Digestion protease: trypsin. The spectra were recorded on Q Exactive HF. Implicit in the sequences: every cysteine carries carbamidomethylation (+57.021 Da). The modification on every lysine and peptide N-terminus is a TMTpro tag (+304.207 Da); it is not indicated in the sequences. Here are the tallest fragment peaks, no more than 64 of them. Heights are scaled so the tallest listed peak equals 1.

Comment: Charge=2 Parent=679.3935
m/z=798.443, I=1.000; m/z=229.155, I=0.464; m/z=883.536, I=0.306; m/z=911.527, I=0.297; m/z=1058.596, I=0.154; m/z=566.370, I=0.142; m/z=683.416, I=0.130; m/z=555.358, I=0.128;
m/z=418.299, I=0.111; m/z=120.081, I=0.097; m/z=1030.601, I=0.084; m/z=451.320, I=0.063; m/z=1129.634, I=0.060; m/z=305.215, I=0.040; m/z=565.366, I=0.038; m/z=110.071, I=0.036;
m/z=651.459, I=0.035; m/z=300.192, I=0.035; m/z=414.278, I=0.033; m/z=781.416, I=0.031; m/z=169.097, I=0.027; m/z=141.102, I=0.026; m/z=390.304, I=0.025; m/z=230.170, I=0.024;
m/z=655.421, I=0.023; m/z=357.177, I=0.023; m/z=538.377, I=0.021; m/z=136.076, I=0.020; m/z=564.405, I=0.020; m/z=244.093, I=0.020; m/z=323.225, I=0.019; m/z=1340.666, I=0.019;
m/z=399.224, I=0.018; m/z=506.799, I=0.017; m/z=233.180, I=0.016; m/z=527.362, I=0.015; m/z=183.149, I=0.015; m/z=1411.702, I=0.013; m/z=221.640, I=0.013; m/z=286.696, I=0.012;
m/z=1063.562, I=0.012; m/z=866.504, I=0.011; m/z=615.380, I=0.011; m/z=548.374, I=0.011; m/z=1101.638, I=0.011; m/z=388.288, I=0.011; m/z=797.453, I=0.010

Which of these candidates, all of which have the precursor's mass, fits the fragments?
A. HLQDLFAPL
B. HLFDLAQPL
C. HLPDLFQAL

Candidate A: HLQDLFAPL.

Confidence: 0.95
Assigned peaks: 798.443 is b_4, 229.155 is y_2, 883.536 is a_5, 911.527 is b_5, 1058.596 is b_6, 683.416 is b_3, 555.358 is b_2, 120.081 is immonium F, 1030.601 is a_6, 1129.634 is b_7, 305.215 is intact tag, 110.071 is immonium H, 300.192 is y_3, 414.278 is a_1, 781.416 is b_4-NH3, 169.097 is internal-AP, 141.102 is internal-AP-CO, 655.421 is a_3, 357.177 is internal-LQD, 244.093 is internal-QD, 527.362 is a_2, 1101.638 is a_7